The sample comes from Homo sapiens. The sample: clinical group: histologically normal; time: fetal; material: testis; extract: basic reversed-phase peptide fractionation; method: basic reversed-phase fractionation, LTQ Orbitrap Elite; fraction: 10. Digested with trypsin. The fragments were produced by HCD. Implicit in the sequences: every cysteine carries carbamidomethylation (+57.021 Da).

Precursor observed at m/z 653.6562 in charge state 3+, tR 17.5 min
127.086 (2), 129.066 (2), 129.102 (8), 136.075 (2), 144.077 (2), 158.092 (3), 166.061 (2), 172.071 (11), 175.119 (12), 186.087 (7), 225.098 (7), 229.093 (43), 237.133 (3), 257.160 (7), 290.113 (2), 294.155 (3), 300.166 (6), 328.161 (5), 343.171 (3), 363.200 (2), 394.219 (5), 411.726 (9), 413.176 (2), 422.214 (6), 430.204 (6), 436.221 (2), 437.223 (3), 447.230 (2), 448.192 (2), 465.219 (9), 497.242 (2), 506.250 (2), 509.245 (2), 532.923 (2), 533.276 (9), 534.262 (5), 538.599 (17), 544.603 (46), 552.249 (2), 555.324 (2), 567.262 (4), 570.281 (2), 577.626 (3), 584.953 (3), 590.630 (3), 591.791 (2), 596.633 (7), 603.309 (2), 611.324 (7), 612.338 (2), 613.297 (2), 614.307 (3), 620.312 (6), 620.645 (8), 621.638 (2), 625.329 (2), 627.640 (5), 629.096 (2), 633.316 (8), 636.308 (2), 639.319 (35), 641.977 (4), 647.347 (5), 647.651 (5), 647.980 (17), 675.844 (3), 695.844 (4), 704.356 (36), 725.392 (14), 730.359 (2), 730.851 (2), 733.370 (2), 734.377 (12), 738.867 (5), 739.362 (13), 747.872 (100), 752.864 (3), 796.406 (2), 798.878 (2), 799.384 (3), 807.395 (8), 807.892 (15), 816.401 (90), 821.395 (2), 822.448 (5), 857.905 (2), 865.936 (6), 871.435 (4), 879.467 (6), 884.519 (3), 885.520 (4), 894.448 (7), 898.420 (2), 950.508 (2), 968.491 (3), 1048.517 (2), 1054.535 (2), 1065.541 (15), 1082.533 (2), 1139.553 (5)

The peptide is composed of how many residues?
The peptide has 19 residues.

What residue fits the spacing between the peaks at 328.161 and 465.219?
Delta = 137.058; match: histidine (H) (residue mass 137.059).

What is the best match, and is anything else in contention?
{"[Carbamyl]-GAGVHSGERPPHSLSSNAR": "secure, 99%"}

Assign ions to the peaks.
[(129.066, "int. AG"), (144.077, "a2"), (158.092, "y1-NH3"), (172.071, "b2"), (175.119, "y1"), (186.087, "int. NA"), (225.098, "int. HS"), (229.093, "b3"), (237.133, "int. VH"), (294.155, "int. GVH"), (300.166, "a4"), (328.161, "b4"), (343.171, "y3-NH3"), (430.204, "y4-NH3"), (436.221, "y8++"), (437.223, "a5"), (447.230, "y4"), (465.219, "b5"), (533.276, "y10++"), (534.262, "y5"), (552.249, "b6"), (577.626, "y16+++"), (596.633, "y17+++"), (611.324, "y11++"), (613.297, "b12++"), (620.312, "y18+++"), (620.645, "y18+++ 13C"), (647.347, "y6"), (647.651, "p-H2O+++"), (647.980, "p-NH3+++"), (675.844, "y12++"), (695.844, "y13-NH3++"), (704.356, "y13++"), (734.377, "y7"), (738.867, "y14-H2O++"), (739.362, "y14-NH3++"), (747.872, "y14++"), (807.395, "y15-H2O++"), (807.892, "y15-NH3++"), (816.401, "y15++"), (865.936, "y16++"), (871.435, "y8"), (894.448, "y17++"), (968.491, "y9"), (1048.517, "y10-NH3"), (1065.541, "y10")]